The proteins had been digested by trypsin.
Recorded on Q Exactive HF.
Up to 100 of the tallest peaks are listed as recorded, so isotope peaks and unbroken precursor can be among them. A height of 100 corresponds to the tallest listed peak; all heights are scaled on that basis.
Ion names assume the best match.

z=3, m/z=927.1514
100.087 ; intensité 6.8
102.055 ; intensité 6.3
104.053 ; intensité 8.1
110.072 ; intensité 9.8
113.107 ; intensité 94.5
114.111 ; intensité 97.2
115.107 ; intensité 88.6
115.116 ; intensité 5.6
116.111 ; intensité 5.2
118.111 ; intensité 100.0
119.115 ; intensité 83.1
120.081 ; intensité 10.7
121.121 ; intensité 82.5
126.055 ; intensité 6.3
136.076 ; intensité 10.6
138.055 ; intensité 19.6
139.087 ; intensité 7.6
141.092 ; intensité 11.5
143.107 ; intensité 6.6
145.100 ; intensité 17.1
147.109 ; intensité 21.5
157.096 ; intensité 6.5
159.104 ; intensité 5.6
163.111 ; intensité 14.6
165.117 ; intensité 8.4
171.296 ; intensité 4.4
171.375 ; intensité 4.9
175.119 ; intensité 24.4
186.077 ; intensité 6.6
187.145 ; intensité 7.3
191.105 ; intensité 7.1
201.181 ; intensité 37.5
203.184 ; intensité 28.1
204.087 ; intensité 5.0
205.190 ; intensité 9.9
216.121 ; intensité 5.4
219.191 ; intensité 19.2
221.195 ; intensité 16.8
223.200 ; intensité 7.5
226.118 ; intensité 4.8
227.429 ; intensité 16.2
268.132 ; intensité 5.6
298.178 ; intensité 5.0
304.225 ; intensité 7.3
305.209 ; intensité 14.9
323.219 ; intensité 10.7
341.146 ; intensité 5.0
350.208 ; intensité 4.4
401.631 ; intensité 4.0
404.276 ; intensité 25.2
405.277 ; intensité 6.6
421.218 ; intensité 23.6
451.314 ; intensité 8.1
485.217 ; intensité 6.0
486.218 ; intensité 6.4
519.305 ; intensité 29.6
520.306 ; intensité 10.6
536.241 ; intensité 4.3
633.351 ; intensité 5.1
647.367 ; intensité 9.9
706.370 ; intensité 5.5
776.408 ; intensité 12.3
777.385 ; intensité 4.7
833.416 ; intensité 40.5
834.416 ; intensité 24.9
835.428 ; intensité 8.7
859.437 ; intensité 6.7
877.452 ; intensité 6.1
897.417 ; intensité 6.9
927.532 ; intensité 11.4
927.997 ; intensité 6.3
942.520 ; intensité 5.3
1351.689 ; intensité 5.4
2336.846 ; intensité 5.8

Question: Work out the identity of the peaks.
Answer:
m/z 102.06: E immonium
m/z 104.05: M immonium
m/z 113.11: reporter ion
m/z 114.11: reporter ion
m/z 115.11: reporter ion
m/z 115.12: reporter ion
m/z 116.11: reporter ion
m/z 118.11: reporter ion
m/z 119.12: reporter ion
m/z 121.12: reporter ion
m/z 136.08: Y immonium
m/z 175.12: y1
m/z 298.18: PSI internal
m/z 305.21: cleaved tag
m/z 404.28: b1
m/z 405.28: b1+i
m/z 421.22: y3-CH4SO
m/z 485.22: y3
m/z 519.31: b2
m/z 520.31: b2+i
m/z 647.37: b3
m/z 706.37: y9-NH3^2
m/z 776.41: b4
m/z 833.42: y7-CH4SO
m/z 834.42: y7-CH4SO+i
m/z 859.44: b5-H2O
m/z 877.45: b5
m/z 897.42: y7
m/z 1351.69: b9

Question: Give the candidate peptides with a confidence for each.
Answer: [+304.2054]-VDQETLTEMVK[+304.2054]PSIDYM[+15.9949]R
Probability: 0.99
Other possibilities: none

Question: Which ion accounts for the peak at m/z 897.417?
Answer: The peak at m/z 897.417 belongs to y7, i.e. the last 7 residues (PSIDYMR), charge 1+.

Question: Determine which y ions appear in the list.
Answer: y1, y3 and y7.

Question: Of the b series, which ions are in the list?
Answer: b1, b2, b3, b4, b5 and b9.